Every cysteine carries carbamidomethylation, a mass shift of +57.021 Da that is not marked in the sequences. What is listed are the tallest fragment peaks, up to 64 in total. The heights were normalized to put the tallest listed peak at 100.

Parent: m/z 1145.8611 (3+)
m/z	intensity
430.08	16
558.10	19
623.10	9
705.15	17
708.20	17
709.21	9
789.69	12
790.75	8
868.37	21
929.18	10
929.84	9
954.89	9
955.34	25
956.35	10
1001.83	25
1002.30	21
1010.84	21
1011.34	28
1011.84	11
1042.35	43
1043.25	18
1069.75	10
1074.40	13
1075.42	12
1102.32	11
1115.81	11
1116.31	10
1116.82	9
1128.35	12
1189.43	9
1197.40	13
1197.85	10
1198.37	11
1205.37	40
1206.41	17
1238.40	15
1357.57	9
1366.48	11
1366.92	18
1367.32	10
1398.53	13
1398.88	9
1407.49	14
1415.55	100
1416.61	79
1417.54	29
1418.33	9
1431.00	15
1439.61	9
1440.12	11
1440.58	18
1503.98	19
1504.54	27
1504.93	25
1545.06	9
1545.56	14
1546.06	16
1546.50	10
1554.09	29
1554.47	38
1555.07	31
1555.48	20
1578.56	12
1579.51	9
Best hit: LEGHDAPLQLGFDDFDSYPLYSSYFGATPGR [0.90]
Calculated monoisotopic mass: 3434.5732 Da
Bonds covered: 13 of 30
Neutral mass: 3434.561 Da
Fragment matches:
430.08 y4
558.10 y6
623.10 b6
705.15 y7
708.20 y13++
868.37 y8
929.18 b17++
955.34 y9
956.35 y9 isotope
1001.83 b18-H2O++
1011.34 b18++
1042.35 y10
1043.25 y10 isotope
1074.40 b10
1115.81 b20++
1197.40 b21++
1205.37 y11
1206.41 y11 isotope
1238.40 y22++
1366.48 b24++
1407.49 y25++
1415.55 y13
1416.61 y13 isotope
1439.61 b25++
1503.98 b27++
1554.47 b28++
1578.56 y14
1579.51 y14 isotope

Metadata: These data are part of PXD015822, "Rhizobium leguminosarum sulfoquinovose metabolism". Material from Rhizobium cf. leguminosarum was analysed. Sample conditions: material: whole cell lysate; treatment: sulfoquinovose. Proteins were subjected to digestion with trypsin. The measurements used LTQ Orbitrap Elite as the mass spectrometer and CID for fragmentation. Fragment m/z values are accurate only to about 0.5.